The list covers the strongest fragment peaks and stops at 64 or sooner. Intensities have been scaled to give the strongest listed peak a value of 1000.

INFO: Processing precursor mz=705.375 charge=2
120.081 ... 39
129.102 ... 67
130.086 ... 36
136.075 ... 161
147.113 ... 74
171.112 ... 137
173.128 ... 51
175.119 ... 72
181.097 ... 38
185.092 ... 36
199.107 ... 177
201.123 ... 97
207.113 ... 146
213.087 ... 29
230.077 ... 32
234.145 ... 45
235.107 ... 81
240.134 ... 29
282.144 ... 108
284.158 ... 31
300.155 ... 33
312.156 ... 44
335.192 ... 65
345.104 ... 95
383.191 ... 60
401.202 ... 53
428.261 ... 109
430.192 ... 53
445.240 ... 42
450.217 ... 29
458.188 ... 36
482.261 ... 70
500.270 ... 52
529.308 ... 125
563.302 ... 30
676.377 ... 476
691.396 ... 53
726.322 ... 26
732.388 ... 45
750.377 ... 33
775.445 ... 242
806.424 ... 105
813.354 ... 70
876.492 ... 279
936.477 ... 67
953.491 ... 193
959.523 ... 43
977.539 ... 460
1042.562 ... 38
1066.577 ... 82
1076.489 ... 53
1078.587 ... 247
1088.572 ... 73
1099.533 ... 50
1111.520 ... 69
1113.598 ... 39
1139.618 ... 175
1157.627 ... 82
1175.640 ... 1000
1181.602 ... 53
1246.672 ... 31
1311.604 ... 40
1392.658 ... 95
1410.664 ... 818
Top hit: YAPTTTVFTGPVR
How sure: confident
Calculated monoisotopic mass: 1408.7351 Da; Explained intensity: 58%; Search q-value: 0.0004
Fragment assignments:
  120.081 F immonium
  136.075 Y immonium
  171.112 int(PT-CO)
  173.128 int(TV-CO)
  175.119 y1
  181.097 int(PT-H2O)
  199.107 int(PT)
  201.123 int(TV)
  207.113 a2
  235.107 b2
  282.144 int(PTT-H2O)
  300.155 int(PTT)
  401.202 int(PTTT)
  428.261 y4
  500.270 int(PTTTV)
  529.308 y5
  676.377 y6
  775.445 y7
  876.492 y8
  959.523 y9-H2O
  977.539 y9
  1078.587 y10
  1157.627 y11-H2O
  1175.640 y11
  1246.672 y12

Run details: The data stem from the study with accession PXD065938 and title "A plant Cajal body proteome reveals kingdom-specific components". Organism: Nicotiana benthamiana. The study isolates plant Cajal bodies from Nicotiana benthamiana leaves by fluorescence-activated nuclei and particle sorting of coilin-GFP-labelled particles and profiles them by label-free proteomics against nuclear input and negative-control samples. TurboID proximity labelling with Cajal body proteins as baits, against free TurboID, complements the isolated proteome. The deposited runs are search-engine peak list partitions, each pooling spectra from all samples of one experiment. The sample: material: leaf nuclear fractions and isolated Cajal bodies; extract: fluorescence-activated sorted nuclei and particles, crosslink reversed; method: label-free, Orbitrap Exploris 480, top20 HCD; pooled peak list. enzyme=trypsin. The peak lists were processed by MaxQuant, which moves fragments of known charge to their 1+ m/z.